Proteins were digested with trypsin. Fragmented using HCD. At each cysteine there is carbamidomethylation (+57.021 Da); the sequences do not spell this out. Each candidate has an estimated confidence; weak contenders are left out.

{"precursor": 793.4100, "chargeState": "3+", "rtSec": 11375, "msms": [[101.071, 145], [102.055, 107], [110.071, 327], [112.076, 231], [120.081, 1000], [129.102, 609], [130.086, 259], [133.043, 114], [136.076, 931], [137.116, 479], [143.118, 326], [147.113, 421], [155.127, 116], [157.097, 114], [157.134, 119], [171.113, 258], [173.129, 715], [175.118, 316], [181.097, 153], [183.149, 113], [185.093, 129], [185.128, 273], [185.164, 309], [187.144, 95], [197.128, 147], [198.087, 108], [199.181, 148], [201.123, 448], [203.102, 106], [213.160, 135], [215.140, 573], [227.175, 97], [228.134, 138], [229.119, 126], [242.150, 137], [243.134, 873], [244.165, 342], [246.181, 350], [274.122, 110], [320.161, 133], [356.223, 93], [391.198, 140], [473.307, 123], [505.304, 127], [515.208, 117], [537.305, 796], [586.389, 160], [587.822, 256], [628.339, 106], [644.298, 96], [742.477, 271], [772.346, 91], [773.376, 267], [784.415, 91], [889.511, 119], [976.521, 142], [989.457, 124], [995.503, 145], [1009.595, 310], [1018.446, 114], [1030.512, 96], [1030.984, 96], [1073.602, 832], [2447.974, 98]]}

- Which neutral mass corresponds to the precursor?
  The calculation (m/z − 1.00728) × 3 returns 2377.208 Da.

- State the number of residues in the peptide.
  The peptide is 23 residues long.

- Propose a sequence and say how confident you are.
  IELCSGLSEGGTTPSM(+15.99)GVLQVVK, probability 90%

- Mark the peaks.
  101.071 → Imm-Q
102.055 → Imm-E
129.102 → y1-H2O
130.086 → y1-NH3
133.043 → Imm-C(cam)
147.113 → y1
173.129 → y3²⁺
215.140 → a2
243.134 → b2
246.181 → y2
356.223 → b3
473.307 → y4
505.304 → y10-CH4SO²⁺
537.305 → y10²⁺
586.389 → y5
587.822 → y11²⁺
742.477 → y7
773.376 → b7
889.511 → y8
989.457 → b9
1009.595 → y10-CH4SO
1073.602 → y10

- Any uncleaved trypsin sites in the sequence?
  There are none.

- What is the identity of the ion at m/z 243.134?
  Identity of m/z 243.134: b2 - the first 2 residues (IE), charge 1+.

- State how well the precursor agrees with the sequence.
  The computed m/z is 793.4029; the error is therefore +8.9 ppm.